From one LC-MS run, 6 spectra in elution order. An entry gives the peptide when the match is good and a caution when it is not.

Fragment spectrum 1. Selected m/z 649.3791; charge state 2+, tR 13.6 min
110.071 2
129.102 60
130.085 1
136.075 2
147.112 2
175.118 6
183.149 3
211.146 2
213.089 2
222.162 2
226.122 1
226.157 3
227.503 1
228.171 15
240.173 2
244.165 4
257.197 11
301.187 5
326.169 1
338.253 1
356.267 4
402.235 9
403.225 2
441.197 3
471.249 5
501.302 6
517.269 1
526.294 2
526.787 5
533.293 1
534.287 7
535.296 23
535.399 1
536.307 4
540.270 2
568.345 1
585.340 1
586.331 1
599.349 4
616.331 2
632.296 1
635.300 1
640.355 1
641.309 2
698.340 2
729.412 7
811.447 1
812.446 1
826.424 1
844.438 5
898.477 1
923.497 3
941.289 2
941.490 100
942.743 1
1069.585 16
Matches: {"VKKPDLDVTGPK at M+1": 0.99}
Intensity explained: 85%
Neutral mass: 1296.744 Da (M+1 peak)
Order not shown by the fragments: none
Fragment assignments:
- y1 +K, 147.112
- y2 +P, 244.165
- y3 +G, 301.187
- y4 +T, 402.235
- y5 +V, 501.302
- y6 +D, 616.331
- y7 +L, 729.412
- y8 +D, 844.438
- y9 +P, 941.490
- y9 2+, 471.249
- y10 +K, 1069.585
- y10 2+, 535.296
- y11 2+ +K, 599.349
- b2 +VK, 228.171
- b3 +K, 356.267
- b5 +PD, 568.345
- y1-H2O, 129.102
- y1-NH3, 130.085
- y2-H2O, 226.157
- y8-H2O, 826.424
- y10-H2O 2+, 526.294
- y10-NH3 2+, 526.787
- b2-NH3, 211.146
- b3-H2O, 338.253
- int(PD), 213.089
- int(KK), 257.197
- int(PDL), 326.169
- int(PDLD), 441.197
- int(PDLDV), 540.270
- int(PDLDVT), 641.309

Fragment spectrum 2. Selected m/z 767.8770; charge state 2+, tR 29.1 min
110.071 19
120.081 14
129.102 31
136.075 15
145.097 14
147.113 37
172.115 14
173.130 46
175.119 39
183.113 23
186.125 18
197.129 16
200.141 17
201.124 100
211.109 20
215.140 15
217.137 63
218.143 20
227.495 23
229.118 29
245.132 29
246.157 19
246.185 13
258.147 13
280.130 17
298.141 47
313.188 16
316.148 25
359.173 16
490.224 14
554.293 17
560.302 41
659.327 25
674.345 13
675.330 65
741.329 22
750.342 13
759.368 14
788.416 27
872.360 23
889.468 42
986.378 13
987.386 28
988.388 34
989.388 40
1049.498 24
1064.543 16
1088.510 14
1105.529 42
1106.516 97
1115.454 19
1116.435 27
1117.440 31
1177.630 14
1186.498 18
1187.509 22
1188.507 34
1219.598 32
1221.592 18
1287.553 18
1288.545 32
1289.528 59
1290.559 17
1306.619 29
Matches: {"EVSLGC(+57.02)TLN(+0.98)GQEVK": 0.99}
Intensity explained: 40%
Neutral mass: 1533.739 Da
Order not shown by the fragments: E1-V2, G10-E12
Fragment assignments:
- y1 +K, 147.113
- y2 +V, 246.185
- y5 +GQE, 560.302
- y6 +N(+0.98), 675.330
- y7 +L, 788.416
- y8 +T, 889.468
- y9 +C(+57.02), 1049.498
- y10 +G, 1106.516
- y11 +L, 1219.598
- y12 +S, 1306.619
- b2 +EV, 229.118
- b3 +S, 316.148
- y1-H2O, 129.102
- y10-H2O, 1088.510
- b2-H2O, 211.109
- b3-H2O, 298.141
- a2, 201.124
- precursor-NH3 2+, 759.368
- int(SLG), 258.147

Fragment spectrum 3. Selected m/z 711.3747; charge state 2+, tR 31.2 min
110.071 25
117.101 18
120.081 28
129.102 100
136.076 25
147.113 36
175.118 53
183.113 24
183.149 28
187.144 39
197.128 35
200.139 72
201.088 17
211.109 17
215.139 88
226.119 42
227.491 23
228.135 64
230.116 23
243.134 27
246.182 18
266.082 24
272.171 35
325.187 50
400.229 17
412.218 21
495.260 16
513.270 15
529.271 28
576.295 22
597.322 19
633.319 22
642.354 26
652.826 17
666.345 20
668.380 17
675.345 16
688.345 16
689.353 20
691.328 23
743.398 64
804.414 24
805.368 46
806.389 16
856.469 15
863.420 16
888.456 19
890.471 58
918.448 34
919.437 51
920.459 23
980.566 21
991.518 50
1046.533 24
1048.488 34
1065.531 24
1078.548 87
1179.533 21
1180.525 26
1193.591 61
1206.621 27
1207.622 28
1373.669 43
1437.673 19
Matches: {"LTQSTFTLEQPR at M+1": 0.99}
Intensity explained: 34%
Neutral mass: 1420.735 Da (M+1 peak)
Order not shown by the fragments: L1-T2
Fragment assignments:
- y1 +R, 175.118
- y2 +P, 272.171
- y3 +Q, 400.229
- y4 +E, 529.271
- y5 +L, 642.354
- y6 +T, 743.398
- y7 +F, 890.471
- y8 +T, 991.518
- y9 +S, 1078.548
- b2 +LT, 215.139
- b2-H2O, 197.128
- b3-H2O, 325.187
- b4-H2O, 412.218
- b5-H2O, 513.270
- a2, 187.144
- immonium F, 120.081

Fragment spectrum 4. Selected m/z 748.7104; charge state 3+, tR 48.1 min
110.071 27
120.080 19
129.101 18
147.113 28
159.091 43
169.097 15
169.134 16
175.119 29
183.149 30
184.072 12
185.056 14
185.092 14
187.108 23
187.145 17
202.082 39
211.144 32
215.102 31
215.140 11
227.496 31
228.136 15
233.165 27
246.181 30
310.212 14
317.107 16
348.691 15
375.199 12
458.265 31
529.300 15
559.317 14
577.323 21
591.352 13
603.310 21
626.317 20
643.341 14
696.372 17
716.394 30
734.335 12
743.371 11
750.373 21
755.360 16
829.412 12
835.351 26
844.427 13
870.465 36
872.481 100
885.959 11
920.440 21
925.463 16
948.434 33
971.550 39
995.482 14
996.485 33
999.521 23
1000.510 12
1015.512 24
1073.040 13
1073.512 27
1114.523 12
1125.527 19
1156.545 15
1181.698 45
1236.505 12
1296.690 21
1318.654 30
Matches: {"VDGGGAEVQLPSLEGGLNAPDVK and a sodium ion in place of a proton (+21.982 Da), position not fixed by the fragments": 0.90}
Neutral mass: 2243.109 Da
Fragment assignments:
- y1 +K, 147.113
- y2 +V, 246.181
- y4 +PD, 458.265
- y5 +A, 529.300
- y6 +N, 643.341
- y9 +GGL, 870.465
- y10 +E, 999.521
- y13 +PSL, 1296.690
- y21 2+, 1015.512
- y22 2+ +D, 1073.040
- b2 +VD, 215.102
- b9, 835.351
- b10 +L, 948.434
- y1-H2O, 129.101
- y6-NH3, 626.317
- y14-H2O 2+, 696.372
- y17-NH3 2+, 885.959
- b12-H2O, 1114.523
- a2, 187.108
- a10, 920.440
- int(GGL), 228.136

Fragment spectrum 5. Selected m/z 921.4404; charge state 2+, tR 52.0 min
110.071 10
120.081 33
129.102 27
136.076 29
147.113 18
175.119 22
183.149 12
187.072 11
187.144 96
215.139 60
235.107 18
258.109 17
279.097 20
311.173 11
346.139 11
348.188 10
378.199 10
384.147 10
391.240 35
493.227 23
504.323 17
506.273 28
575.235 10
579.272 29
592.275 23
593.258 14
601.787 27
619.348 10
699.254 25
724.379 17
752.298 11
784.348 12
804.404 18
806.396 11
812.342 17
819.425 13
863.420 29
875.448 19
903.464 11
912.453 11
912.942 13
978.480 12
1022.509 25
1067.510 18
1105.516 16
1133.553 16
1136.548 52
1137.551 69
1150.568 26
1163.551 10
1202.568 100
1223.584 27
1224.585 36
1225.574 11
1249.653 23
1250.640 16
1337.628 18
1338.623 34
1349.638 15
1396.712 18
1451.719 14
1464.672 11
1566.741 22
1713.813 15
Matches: {"KFDLN(+0.98)SPWEAFPAYR": 0.90}
Intensity explained: 29%
Neutral mass: 1840.866 Da
Order not shown by the fragments: P7-E9, A10-F11, P12-Y14
Fragment assignments:
- y1 +R, 175.119
- y4 +PAY, 506.273
- y6 +AF, 724.379
- y9 +PWE, 1136.548
- y10 +S, 1223.584
- y11 +N(+0.98), 1338.623
- y12 +L, 1451.719
- y13 +D, 1566.741
- y14 +F, 1713.813
- precursor-H2O 2+, 912.453
- precursor-NH3 2+, 912.942
- immonium F, 120.081
- immonium Y, 136.076
- y9 iso1, 1137.551
- y10 iso1, 1224.585
Probable second peptide in the scan: TLYDFPGNDAEDLPFK, charge 2, m/z 921.43; its peaks: y1 147.113, b2 215.139, y4 504.323, y5 619.348, y7 819.425, y10 1105.516, y11 1202.568, y12 1349.638, y13 1464.672

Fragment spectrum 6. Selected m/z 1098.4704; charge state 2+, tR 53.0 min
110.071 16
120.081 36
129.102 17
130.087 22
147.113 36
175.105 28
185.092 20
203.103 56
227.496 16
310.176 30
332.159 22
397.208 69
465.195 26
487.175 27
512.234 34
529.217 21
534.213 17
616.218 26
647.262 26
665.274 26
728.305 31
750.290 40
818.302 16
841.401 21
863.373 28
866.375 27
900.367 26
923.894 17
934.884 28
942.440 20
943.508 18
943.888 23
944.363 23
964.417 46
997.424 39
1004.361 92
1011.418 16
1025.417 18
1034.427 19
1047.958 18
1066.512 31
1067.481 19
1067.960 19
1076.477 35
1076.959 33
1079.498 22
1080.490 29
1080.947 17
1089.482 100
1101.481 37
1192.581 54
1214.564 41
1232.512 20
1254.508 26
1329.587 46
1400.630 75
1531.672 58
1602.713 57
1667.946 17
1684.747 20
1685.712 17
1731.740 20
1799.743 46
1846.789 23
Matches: no reliable match
Neutral mass: 2194.926 Da

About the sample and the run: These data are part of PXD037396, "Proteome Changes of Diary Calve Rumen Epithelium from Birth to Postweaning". Species of origin: Bos taurus. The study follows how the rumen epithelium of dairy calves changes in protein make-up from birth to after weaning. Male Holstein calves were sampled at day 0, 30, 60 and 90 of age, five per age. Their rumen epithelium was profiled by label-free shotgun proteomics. Recorded for this sample: strain: Holstein; material: rumen epithelium. Protein digestion was performed with trypsin. The instrument in this experiment was Q Exactive HF; ions were fragmented by HCD.